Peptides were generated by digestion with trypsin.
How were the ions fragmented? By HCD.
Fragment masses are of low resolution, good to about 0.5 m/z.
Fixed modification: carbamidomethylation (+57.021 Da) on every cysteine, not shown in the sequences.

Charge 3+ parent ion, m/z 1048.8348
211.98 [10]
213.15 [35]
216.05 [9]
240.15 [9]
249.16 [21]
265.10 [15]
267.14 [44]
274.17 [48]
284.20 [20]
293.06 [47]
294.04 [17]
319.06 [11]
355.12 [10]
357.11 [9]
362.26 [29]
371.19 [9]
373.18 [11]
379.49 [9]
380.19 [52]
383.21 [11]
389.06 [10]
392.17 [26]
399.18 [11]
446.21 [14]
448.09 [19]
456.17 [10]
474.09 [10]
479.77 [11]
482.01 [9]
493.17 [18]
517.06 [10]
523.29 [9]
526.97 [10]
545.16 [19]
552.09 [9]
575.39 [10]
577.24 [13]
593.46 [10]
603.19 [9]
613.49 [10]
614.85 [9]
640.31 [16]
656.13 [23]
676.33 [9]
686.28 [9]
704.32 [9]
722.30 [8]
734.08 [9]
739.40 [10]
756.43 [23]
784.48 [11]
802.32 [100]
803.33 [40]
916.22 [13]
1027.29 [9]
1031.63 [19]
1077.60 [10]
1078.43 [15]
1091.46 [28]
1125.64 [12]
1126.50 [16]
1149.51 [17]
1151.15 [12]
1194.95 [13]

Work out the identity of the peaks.
m/z 319.06: y3
m/z 448.09: y4
m/z 577.24: y5
m/z 802.32: y7
m/z 1077.60: y20++
m/z 1151.15: y21++
m/z 213.15: b2
m/z 284.20: b3
m/z 371.19: b4
m/z 575.39: y10++ or b12++
m/z 640.31: b7-H2O or y11++
m/z 1149.51: y10 or b12
m/z 803.33: y7 isotope

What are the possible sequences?
IVASDDGVSFTGSDSDISIESFIPKEEGDK, firm, 99%

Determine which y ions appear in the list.
y3, y4, y5, y7, y20 and y21.

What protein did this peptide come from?
Beta sliding clamp (dnaN, P05649), residues 35 to 64.